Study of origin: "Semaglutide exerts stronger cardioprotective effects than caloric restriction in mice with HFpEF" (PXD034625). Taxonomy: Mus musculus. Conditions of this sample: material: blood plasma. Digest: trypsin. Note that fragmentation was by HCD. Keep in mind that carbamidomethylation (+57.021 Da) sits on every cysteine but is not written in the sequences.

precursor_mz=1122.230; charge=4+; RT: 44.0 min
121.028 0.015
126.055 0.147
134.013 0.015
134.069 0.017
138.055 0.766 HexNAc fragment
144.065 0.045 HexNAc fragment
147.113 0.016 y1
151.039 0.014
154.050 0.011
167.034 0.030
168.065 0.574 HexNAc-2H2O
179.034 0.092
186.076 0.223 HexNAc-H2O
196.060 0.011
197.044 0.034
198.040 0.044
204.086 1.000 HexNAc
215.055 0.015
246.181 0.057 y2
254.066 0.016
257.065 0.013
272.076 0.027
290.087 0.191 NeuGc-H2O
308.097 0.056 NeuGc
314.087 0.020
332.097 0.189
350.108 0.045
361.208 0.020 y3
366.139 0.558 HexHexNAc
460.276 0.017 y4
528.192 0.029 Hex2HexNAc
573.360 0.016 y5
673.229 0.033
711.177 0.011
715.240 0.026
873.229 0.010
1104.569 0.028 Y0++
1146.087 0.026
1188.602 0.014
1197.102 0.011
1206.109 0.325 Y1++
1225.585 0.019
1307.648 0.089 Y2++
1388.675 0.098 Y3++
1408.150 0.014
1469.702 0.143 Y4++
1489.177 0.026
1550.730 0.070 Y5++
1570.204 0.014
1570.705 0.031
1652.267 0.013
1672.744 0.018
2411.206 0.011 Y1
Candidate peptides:
  IN(HexNAc5Hex4NeuGc2)VSYTGERPSSNMVIVDVK | 90%
Calculated monoisotopic mass: 4484.9144 Da
Explained intensity: 81%
Protein: Pregnancy zone protein (Pzp, Q61838)
Protein positions: 1384-1403
Observed mass: 4484.891 Da
Residues the ladder does not order: I1-V15